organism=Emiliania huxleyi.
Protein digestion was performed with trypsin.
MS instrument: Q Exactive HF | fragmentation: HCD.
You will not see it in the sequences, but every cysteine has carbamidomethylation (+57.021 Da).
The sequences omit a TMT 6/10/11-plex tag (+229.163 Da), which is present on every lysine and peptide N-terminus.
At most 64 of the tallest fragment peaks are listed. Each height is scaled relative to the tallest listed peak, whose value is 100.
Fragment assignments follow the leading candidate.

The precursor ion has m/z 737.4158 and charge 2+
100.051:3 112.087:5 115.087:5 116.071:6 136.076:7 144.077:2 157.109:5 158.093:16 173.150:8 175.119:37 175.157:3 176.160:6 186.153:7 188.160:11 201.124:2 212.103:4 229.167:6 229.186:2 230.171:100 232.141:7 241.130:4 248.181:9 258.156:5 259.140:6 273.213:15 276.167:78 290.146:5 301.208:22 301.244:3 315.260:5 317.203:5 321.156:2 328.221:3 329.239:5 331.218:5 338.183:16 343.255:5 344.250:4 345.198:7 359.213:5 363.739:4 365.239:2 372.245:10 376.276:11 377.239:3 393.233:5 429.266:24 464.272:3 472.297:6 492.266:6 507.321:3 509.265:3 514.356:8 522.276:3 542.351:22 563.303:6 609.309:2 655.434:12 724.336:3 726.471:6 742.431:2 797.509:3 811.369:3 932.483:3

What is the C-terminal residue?
Arginine, symbol R.

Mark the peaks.
175.12 [y1 +R] | 276.17 [y2 +T] | 932.48 [y10] | 301.21 [b1 +A] | 372.25 [b2 +A] | 429.27 [b3 +G] | 542.35 [b4 +I] | 655.43 [b5 +I] | 726.47 [b6 +A] | 797.51 [b7 +A] | 157.11 [y1-H2O] | 158.09 [y1-NH3] | 258.16 [y2-H2O] | 259.14 [y2-NH3] | 273.21 [a1] | 344.25 [a2] | 514.36 [a4] | 112.09 [imm. R-NH3] | 230.17 [cleaved tag]

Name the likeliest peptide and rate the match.
AAGIIAASAAGDTR
Estimated probability: 99%

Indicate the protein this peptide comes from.
Tr-type G domain-containing protein (EHUX00137_LOCUS26788, A0A6U8P4X7), residues 42 to 55 (other genes whose proteins hold it: 2).

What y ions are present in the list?
y1, y2 and y10.

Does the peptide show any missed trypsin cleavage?
No missed cleavages.

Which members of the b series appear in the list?
b1, b2, b3, b4, b5, b6 and b7.